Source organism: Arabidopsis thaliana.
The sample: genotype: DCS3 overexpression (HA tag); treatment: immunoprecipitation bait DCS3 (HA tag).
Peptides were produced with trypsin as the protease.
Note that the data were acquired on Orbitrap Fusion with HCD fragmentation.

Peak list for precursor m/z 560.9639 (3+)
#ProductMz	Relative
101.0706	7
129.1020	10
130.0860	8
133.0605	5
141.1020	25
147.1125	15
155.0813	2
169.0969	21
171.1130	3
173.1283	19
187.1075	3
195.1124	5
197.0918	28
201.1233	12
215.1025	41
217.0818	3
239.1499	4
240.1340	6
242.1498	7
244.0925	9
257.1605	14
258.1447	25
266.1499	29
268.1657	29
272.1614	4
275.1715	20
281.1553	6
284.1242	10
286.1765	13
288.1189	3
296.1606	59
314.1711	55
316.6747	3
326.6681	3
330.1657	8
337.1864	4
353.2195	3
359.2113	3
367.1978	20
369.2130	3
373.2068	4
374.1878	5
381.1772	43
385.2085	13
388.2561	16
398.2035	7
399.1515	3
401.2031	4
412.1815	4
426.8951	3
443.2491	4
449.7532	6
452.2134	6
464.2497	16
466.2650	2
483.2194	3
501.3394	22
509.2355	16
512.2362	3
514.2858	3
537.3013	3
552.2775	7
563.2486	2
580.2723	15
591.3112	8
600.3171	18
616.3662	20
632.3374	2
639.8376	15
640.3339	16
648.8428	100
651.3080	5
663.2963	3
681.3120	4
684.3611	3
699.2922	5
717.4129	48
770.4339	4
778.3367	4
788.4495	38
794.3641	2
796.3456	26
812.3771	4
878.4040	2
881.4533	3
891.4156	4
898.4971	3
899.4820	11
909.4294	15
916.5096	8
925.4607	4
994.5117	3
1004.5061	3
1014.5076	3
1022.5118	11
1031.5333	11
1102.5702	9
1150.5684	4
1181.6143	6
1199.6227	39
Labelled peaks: [(147.1125, "y1"), (275.1715, "y2"), (388.2561, "y3"), (501.3394, "y4"), (616.3662, "y5"), (717.4129, "y6"), (359.2113, "y6++"), (788.4495, "y7"), (916.5096, "y8"), (1031.5333, "y9"), (1102.5702, "y10"), (1199.6227, "y11"), (600.3171, "y11++"), (648.8428, "y12++"), (684.3611, "y13++"), (215.1025, "b2"), (314.1711, "b3"), (385.2085, "b4"), (129.1020, "y1-H2O"), (130.0860, "y1-NH3"), (257.1605, "y2-H2O"), (258.1447, "y2-NH3"), (770.4339, "y7-H2O"), (898.4971, "y8-H2O"), (899.4820, "y8-NH3"), (449.7532, "y8-H2O++"), (1014.5076, "y9-NH3"), (1181.6143, "y11-H2O"), (591.3112, "y11-H2O++"), (639.8376, "y12-H2O++"), (640.3339, "y12-NH3++"), (197.0918, "b2-H2O"), (296.1606, "b3-H2O"), (367.1978, "b4-H2O"), (464.2497, "b5-H2O"), (632.3374, "b7-H2O"), (187.1075, "a2"), (286.1765, "a3"), (141.1020, "int(AP-CO)"), (169.0969, "int(AP)"), (171.1130, "int(VA)"), (173.1283, "int(TV-CO)"), (195.1124, "int(PP)"), (201.1233, "int(TV)"), (217.0818, "int(TD)"), (242.1498, "int(LQ)"), (244.0925, "int(DQ)"), (266.1499, "int(APP)"), (268.1657, "int(VAP)"), (272.1614, "int(TVA)"), (284.1242, "int(PAD)"), (288.1189, "int(ATD)"), (330.1657, "int(TDL)"), (337.1864, "int(APPA)"), (369.2130, "int(TVAP)"), (381.1772, "int(PPAD)"), (401.2031, "int(ATDL)"), (412.1815, "int(PADQ)"), (443.2491, "int(TDLL)"), (483.2194, "int(PADQA)"), (509.2355, "int(PPADQ)"), (580.2723, "int(PPADQA)"), (101.0706, "Q immonium")]
What it could be:
1) [Acetyl]-ATVAPPADQATDLLQK 0.99
Modified residues: acetylation on the N-terminus | Error: -1.9 ppm | Observed mass: 1679.870 Da